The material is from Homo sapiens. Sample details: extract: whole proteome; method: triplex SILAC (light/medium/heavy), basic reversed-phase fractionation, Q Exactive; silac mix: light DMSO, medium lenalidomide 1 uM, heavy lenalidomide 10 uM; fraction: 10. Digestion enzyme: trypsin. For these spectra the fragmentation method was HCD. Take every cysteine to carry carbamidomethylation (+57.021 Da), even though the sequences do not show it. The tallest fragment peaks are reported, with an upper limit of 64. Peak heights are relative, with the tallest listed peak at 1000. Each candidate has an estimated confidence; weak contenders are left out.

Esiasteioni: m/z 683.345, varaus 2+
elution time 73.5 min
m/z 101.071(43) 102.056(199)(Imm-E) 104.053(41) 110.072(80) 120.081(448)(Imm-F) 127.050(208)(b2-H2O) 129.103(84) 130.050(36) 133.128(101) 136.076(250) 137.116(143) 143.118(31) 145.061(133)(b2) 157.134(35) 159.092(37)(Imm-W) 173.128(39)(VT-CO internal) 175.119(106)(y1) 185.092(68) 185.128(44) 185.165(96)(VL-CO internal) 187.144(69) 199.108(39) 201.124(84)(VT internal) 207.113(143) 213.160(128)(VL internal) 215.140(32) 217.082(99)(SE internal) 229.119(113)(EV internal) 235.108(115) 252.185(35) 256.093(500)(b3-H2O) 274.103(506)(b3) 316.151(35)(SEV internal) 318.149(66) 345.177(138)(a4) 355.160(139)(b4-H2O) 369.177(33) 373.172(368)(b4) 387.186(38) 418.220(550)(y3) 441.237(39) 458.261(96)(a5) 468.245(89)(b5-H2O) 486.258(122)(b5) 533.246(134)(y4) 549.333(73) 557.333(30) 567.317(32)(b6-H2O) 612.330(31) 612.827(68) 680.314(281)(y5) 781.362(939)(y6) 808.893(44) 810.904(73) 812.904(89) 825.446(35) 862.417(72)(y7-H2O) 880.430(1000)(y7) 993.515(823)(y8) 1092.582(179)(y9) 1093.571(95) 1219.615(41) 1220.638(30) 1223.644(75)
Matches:
1. GSEVLVTFDGWR (confidence 99%)
PTMs: none
Monoisotopic mass: 1364.6725 Da
Share of listed intensity explained: 77%
Cleavages seen: 9 of 11
Precursor neutral mass: 1364.675 Da